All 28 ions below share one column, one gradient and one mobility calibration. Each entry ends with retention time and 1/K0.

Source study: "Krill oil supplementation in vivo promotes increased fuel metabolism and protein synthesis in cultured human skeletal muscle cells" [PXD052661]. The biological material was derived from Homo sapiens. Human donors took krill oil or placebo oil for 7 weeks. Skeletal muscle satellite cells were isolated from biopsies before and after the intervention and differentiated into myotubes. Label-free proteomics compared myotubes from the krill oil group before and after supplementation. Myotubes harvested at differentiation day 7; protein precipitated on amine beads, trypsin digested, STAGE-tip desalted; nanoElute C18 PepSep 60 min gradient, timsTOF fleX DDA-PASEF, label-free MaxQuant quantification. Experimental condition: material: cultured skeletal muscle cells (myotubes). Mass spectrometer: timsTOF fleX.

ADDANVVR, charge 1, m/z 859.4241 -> 1/K0 1.207, RT 7.7 min
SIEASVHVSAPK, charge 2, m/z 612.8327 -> 1/K0 0.880, RT 15.3 min
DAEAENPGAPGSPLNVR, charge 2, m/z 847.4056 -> 1/K0 0.959, RT 22.0 min
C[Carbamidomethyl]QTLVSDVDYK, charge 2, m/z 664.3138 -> 1/K0 0.867, RT 20.1 min
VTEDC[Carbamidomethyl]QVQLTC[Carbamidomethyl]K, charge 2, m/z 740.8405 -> 1/K0 0.899, RT 14.6 min
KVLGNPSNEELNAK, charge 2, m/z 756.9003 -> 1/K0 0.929, RT 11.5 min
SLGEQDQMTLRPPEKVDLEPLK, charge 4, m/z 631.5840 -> 1/K0 0.864, RT 31.3 min
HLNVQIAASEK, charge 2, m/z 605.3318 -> 1/K0 0.858, RT 13.2 min
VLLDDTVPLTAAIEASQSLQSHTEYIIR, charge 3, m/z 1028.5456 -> 1/K0 0.998, RT 56.6 min
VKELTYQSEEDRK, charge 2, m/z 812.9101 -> 1/K0 0.950, RT 8.2 min
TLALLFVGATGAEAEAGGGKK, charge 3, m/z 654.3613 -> 1/K0 0.875, RT 36.2 min
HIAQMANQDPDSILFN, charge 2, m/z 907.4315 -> 1/K0 1.017, RT 33.8 min
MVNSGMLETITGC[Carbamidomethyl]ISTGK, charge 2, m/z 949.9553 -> 1/K0 1.040, RT 39.0 min
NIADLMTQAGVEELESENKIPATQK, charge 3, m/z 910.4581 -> 1/K0 0.893, RT 42.7 min
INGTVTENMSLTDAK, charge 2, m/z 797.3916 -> 1/K0 0.960, RT 22.1 min
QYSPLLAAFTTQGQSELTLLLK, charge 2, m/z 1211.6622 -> 1/K0 1.225, RT 60.1 min
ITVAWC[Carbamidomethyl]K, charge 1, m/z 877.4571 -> 1/K0 1.238, RT 19.9 min
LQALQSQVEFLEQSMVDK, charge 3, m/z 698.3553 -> 1/K0 0.867, RT 47.0 min
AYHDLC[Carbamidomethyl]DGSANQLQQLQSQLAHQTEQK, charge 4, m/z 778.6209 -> 1/K0 0.933, RT 30.6 min
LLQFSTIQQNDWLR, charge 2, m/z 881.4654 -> 1/K0 1.013, RT 43.2 min
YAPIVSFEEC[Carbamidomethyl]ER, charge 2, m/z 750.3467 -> 1/K0 0.919, RT 28.7 min
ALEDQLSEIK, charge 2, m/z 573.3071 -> 1/K0 0.851, RT 24.2 min
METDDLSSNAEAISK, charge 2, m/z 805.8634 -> 1/K0 0.950, RT 20.3 min
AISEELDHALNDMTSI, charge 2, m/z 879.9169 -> 1/K0 1.017, RT 46.9 min
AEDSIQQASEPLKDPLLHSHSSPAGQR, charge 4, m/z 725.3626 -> 1/K0 0.868, RT 21.5 min
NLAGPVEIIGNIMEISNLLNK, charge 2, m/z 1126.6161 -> 1/K0 1.134, RT 65.3 min
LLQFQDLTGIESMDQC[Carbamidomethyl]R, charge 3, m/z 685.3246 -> 1/K0 0.863, RT 44.5 min
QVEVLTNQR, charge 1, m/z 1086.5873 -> 1/K0 1.275, RT 12.8 min